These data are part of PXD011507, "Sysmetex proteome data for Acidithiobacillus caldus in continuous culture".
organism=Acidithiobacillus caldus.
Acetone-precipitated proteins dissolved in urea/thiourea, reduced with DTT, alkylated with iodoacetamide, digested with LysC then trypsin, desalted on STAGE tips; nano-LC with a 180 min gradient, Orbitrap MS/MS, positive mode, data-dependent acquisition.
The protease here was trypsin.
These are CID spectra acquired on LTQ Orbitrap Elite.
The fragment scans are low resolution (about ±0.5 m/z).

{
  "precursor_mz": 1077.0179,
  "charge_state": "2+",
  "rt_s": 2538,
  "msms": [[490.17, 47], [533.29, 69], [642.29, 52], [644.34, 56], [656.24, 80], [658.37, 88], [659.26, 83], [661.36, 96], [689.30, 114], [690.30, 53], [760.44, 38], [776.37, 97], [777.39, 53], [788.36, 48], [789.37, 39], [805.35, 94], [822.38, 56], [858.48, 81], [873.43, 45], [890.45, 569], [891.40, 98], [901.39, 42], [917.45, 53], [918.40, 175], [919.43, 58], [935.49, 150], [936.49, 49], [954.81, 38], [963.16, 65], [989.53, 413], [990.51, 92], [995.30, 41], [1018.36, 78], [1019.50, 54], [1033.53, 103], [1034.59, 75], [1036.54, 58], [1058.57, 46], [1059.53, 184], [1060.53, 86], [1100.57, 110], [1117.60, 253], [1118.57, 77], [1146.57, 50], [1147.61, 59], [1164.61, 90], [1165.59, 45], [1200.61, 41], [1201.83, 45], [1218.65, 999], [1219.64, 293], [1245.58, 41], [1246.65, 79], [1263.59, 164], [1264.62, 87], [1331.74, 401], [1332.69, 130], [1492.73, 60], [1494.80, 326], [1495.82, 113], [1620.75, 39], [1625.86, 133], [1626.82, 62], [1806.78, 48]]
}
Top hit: VENGQMYITQVNDQGETVK
Probability: 0.99
Modified residues: none | Formula: C90H145N25O34S | Precursor mass error: +4.9 ppm | Explained intensity: 81% | Cleavages seen: 12 of 18 | Protein match: Sulfide-quinone reductase (BAE27_14210, A0A1E7YUC4) | Organism: Acidithiobacillus caldus | Observed mass: 2152.021 Da | Order taken from the database: V1-E2, N3-Q5, G15-E16, T17-K19
Interpreted peaks: y5+ (533.29), b6-NH3+ (642.29), y6-NH3+ (644.34), y6+ (661.36), y7+ (776.37), y7+ isotope (777.39), b7-NH3+ (805.35), b7+ (822.38), y8-NH3+ (873.43), y8+ (890.45), y8+ isotope (891.40), b8-H2O+ (917.45), b8-NH3+ (918.40), b8-NH3+ isotope (919.43), b8+ (935.49), b8+ isotope (936.49), y17++ (963.16), y9+ (989.53), y9+ isotope (990.51), b9+ (1036.54), y10-NH3+ (1100.57), y10+ (1117.60), y10+ isotope (1118.57), b10-H2O+ (1146.57), b10-NH3+ (1147.61), b10+ (1164.61), b10+ isotope (1165.59), y11-H2O+ (1200.61), y11+ (1218.65), y11+ isotope (1219.64), b11-H2O+ (1245.58), b11-NH3+ (1246.65), b11+ (1263.59), b11+ isotope (1264.62), y12+ (1331.74), y12+ isotope (1332.69), b13+ (1492.73), y13+ (1494.80), y13+ isotope (1495.82), b14+ (1620.75), y14+ (1625.86), y14+ isotope (1626.82), b16+ (1806.78)